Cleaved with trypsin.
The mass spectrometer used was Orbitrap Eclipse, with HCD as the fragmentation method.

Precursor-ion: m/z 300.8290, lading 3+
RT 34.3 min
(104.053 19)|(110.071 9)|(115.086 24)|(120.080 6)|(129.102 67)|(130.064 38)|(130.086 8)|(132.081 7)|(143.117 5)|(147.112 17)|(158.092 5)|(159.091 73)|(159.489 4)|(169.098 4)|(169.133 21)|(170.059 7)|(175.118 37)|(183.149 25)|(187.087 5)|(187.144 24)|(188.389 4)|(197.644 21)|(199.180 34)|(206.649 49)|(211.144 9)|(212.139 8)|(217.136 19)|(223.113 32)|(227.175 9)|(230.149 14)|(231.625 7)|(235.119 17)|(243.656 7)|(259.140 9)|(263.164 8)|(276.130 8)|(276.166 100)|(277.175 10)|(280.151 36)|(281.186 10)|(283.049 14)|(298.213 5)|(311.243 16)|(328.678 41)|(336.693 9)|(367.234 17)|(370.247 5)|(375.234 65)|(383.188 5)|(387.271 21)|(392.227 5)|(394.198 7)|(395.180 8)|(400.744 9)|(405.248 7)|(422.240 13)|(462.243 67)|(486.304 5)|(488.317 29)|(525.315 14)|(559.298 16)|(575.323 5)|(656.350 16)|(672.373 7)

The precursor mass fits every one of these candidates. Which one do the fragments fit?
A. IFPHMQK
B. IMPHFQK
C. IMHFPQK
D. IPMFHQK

B, namely IMPHFQK. The number of matched b and y ions is 2 for A, 7 for B, 4 for C and 5 for D.

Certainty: 99%
Fragment matches: y1 147.112, y3 422.240, y4 559.298, y4^2+ 280.151, y5 656.350, y5^2+ 328.678, y6^2+ 394.198, y1-18 129.102, y1-17 130.086, a2 217.136, imm(M) 104.053, imm(H) 110.071, imm(F) 120.080